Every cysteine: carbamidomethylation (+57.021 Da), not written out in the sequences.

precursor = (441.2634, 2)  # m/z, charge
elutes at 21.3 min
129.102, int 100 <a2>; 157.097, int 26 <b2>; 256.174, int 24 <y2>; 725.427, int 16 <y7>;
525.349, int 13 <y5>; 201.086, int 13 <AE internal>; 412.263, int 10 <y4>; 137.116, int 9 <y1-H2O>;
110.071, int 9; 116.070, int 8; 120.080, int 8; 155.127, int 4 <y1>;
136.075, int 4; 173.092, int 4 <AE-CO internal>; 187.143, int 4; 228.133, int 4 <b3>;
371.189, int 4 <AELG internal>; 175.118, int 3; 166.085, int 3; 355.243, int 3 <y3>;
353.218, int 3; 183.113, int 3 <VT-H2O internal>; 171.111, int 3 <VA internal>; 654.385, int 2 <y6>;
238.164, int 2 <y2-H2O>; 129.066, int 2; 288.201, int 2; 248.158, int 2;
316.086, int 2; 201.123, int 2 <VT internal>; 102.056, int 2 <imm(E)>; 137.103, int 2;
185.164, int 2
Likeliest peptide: GVAELGVTK[+8.0142], probability 0.99
Formula: C32[13C]6H68N8[15N]2O13
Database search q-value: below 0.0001
Source protein: Protein FAM32A (FAM32A, Q9Y421)
Species: Homo sapiens
Order taken from the database: G1-V2

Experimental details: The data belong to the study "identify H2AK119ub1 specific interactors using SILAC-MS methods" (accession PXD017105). The specimen is from Homo sapiens. Sample details: strain: HEK293T; material: nuclear extract pull-down; extract: mononucleosome pull-down, in-gel digest; bait: H2AK119ub1 mononucleosome and unmodified H2A mononucleosome mixed. The digest was prepared with trypsin. Instrument: Q Exactive, HCD.